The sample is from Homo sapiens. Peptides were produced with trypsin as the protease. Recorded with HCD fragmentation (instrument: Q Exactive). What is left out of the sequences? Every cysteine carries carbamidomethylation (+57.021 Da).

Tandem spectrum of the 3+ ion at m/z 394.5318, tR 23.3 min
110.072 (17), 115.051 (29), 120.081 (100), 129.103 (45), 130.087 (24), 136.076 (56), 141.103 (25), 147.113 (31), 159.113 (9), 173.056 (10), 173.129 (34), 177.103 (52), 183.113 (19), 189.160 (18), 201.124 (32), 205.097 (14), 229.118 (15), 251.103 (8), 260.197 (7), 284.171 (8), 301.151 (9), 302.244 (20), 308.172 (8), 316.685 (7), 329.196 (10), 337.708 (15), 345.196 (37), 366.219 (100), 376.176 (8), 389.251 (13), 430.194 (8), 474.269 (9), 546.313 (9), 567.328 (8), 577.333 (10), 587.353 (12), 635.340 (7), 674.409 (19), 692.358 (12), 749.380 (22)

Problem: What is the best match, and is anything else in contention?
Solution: LDGFGDSTK(+114.04)K
Confidence: 99%

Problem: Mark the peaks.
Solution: 120.081 (immonium F), 129.103 (y1-H2O), 130.087 (y1-NH3), 147.113 (y1), 201.124 (a2), 229.118 (b2), 389.251 (y2), 577.333 (y4), 692.358 (y5), 749.380 (y6)

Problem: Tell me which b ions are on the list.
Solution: b2.

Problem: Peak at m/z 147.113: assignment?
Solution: m/z 147.113 = y1; the last residue (K), charge 1+.